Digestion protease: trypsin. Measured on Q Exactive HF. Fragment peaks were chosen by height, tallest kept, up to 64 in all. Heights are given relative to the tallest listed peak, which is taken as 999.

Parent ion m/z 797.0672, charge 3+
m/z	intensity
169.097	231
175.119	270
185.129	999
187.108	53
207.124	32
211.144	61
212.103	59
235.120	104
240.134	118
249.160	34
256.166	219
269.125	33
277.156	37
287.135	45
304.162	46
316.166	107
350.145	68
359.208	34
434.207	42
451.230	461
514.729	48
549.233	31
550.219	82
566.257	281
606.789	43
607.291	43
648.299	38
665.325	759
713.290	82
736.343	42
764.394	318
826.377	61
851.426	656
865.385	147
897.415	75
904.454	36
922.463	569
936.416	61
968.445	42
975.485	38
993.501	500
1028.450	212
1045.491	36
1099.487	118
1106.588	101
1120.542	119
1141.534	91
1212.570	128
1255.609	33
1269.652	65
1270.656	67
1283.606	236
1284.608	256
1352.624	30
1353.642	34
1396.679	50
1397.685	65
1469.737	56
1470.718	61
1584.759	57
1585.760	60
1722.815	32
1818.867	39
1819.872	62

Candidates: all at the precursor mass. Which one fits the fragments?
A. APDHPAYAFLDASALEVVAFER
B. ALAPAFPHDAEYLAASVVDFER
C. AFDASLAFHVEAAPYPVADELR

Answer: B

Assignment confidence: almost certain
Assignments:
- internal-AP, 169.097
- y1, 175.119
- b2, 185.129
- internal-SV, 187.108
- internal-PH-CO, 207.124
- internal-PH, 235.120
- internal-APA, 240.134
- internal-YL-CO, 249.160
- b3, 256.166
- internal-YL, 277.156
- y2-NH3, 287.135
- y2, 304.162
- internal-PAF, 316.166
- internal-PHD, 350.145
- y3-NH3, 434.207
- y3, 451.230
- y4-NH3, 549.233
- y4, 566.257
- y5-NH3, 648.299
- y5, 665.325
- internal-PHDAEY, 713.290
- y6, 764.394
- y7, 851.426
- y8-H2O, 904.454
- y8, 922.463
- y9-H2O, 975.485
- y9, 993.501
- y10, 1106.588
- b11, 1120.542
- a12, 1255.609
- y11, 1269.652
- y11 isotope, 1270.656
- b12, 1283.606
- b12 isotope, 1284.608
- b13, 1396.679
- b13 isotope, 1397.685
- y13, 1469.737
- y14, 1584.759
- y14 isotope, 1585.760
- y16, 1818.867
- y16 isotope, 1819.872